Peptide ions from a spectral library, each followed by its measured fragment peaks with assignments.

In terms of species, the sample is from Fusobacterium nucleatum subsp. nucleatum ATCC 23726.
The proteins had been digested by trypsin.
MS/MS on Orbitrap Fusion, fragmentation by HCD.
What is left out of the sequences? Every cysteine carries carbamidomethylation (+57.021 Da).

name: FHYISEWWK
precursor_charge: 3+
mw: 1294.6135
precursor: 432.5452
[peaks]
• 120.081 25.1 imm. F
• 129.103 27.6 y1-H2O
• 130.050 3.0
• 130.065 13.2
• 130.087 14.6 y1-NH3
• 132.081 7.6
• 136.076 19.6 imm. Y
• 147.113 19.3 y1
• 159.092 72.6 imm. W
• 166.061 10.6
• 170.060 11.8
• 173.449 6.1
• 183.150 38.7
• 187.087 5.7
• 189.087 3.8 int SE-CO
• 199.072 3.7 int SE-H2O
• 199.181 27.4
• 211.145 14.8
• 212.119 6.5
• 214.098 17.3
• 215.140 4.3
• 217.082 4.2 int SE
• 227.176 6.0
• 231.098 5.1
• 242.187 3.6
• 249.160 4.4
• 257.140 13.1 a2
• 257.198 3.3
• 259.093 3.8
• 267.148 11.1
• 268.109 21.2
• 270.161 3.0
• 273.136 7.4 int HY-CO
• 275.209 10.3
• 285.135 100.0 b2
• 288.135 3.5
• 288.171 13.7
• 298.119 3.6
• 298.156 4.7
• 301.130 11.6 int HY
• 316.166 7.9 y2-NH3
• 324.229 3.8
• 326.172 3.9
• 329.125 3.4
• 333.193 29.2 y2
• 345.172 9.9 int WW-CO
• 354.158 3.1
• 356.140 3.0
• 360.141 10.5
• 373.167 4.2 int WW
• 386.220 6.2
• 388.293 4.3
• 396.204 4.1
• 430.188 6.4 b3-H2O
• 442.209 3.1
• 448.199 63.6 b3
• 465.226 7.0
• 473.225 9.3
• 519.272 8.0 y3
• 630.304 7.9 b5-H2O
• 648.315 3.2 b5
• 747.426 7.1
• 860.510 9.4
• 973.593 3.2
Match confidence: 99%